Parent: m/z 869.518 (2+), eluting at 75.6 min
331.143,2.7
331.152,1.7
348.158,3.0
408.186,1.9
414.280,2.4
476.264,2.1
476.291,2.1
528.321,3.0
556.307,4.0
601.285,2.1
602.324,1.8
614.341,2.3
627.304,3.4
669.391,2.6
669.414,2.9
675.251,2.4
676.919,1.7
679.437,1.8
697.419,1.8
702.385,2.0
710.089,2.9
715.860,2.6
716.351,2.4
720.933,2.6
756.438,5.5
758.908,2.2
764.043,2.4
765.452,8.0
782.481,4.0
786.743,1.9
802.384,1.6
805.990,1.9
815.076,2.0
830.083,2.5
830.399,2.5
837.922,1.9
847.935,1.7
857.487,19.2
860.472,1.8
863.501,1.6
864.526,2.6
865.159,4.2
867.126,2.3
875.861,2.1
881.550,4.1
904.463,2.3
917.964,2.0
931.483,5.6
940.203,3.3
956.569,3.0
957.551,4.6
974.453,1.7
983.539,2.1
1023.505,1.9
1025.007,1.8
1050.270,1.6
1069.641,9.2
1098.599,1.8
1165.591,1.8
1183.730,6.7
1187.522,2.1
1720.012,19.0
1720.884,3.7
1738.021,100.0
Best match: QLGSGLLLVTGPLSLNR
Reliability: 0.90
Measured neutral mass: 1737.021 Da | Residues the ladder does not order: Q1-S4, G5-L6, G11-R17
Labelled peaks: b6+ 556.307; b7+ 669.391; y13++ 676.919; y7+ 756.438; b8-NH3+ 765.452; b8+ 782.481; y8+ 857.487; b9-NH3+ 864.526; b9+ 881.550; y10+ 1069.641; precursor+ 1738.021

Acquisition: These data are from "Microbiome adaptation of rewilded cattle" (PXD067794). Source organism: Bos taurus. Sample details: material: feces; setting: rewilded free-ranging herd, forest and coastal foraging; extract: microbial cell protein, in-gel tryptic digest. Protein digestion was performed with trypsin. Spectra were acquired on timsTOF Pro.